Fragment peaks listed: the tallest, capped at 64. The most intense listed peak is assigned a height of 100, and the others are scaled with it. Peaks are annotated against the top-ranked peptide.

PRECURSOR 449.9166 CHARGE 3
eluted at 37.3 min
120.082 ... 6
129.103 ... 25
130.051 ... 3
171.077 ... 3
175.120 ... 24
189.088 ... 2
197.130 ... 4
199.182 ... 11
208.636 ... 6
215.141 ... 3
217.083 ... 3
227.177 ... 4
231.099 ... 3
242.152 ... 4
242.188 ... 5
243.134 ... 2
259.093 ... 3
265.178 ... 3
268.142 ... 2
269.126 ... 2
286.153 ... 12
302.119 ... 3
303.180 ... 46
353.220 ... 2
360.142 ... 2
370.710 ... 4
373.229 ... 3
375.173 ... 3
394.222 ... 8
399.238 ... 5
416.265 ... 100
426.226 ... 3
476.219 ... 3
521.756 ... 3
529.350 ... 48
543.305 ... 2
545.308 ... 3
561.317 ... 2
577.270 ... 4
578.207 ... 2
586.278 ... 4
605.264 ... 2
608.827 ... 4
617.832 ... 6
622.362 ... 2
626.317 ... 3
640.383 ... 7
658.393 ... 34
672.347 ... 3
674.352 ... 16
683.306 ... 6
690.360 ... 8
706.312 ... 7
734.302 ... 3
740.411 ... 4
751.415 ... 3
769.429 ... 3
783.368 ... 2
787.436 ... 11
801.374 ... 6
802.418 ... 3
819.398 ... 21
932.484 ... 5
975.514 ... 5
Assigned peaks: y(1) +R 175.120 | y(2) +Q 303.180 | y(3) +I 416.265 | y(3)(2+) 208.636 | y(4) +I 529.350 | y(4)(2+) 265.178 | y(5) +E 658.393 | y(6) +E 787.436 | y(6)(2+) 394.222 | y(8) +ST 975.514 | y(10)(2+) +KM 617.832 | b(2) +LK 242.188 | b(3) +M 373.229 | b(6) +STE 690.360 | b(7) +E 819.398 | b(8) +I 932.484 | y(2)-NH3 286.153 | y(3)-NH3 399.238 | y(5)-H2O 640.383 | y(6)-H2O 769.429 | y(10)-H2O(2+) 608.827 | b(5)-H2O 543.305 | b(6)-H2O 672.347 | ST-H2O internal 171.077 | ST internal 189.088 | II-CO internal 199.182 | EI-CO internal 215.141 | II internal 227.177 | TE internal 231.099 | IQ internal 242.152 | EI internal 243.134 | EE internal 259.093 | TEE internal 360.142
Matches:
1. LKMSTEEIIQR (confidence 99%)
Calculated monoisotopic mass: 1346.7228 Da | Precursor mass error: +3.8 ppm | Intensity explained: 74% | Bond coverage: 9 of 10 | Residues whose order the peaks leave open: S4-T5

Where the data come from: Material from Homo sapiens was analysed. Fragmentation was done with HCD.